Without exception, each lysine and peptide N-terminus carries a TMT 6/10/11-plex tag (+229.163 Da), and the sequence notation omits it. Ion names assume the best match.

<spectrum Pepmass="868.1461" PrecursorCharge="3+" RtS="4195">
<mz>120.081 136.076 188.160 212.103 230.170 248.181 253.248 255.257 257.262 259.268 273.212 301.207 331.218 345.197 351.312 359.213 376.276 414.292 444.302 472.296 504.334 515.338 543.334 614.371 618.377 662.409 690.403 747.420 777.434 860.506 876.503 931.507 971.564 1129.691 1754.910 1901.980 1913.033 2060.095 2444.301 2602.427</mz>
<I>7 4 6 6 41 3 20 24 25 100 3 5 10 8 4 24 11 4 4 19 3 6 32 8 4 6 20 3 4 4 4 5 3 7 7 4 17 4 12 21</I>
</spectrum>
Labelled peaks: {"120.081": "imm F", "230.170": "intact tag", "331.218": "a1", "359.213": "b1", "376.276": "y1", "444.302": "a2", "472.296": "b2", "504.334": "y2", "515.338": "a3", "543.334": "b3", "618.377": "y3", "662.409": "a4", "690.403": "b4", "747.420": "y4", "860.506": "y5", "931.507": "b7", "1129.691": "y7", "1913.033": "y15", "2060.095": "y16", "2602.427": "precursor"}
Leading candidate: ELAFPGSAQEVDRILENQK (99%)
Mass error: -0.1 ppm
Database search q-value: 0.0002

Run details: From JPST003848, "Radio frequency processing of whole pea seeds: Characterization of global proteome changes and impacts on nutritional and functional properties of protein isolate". The sample was taken from Lathyrus oleraceus subsp. oleraceus. The sample: material: seed protein isolate. Peptides were produced with trypsin as the protease. Instrument for these spectra: Q Exactive.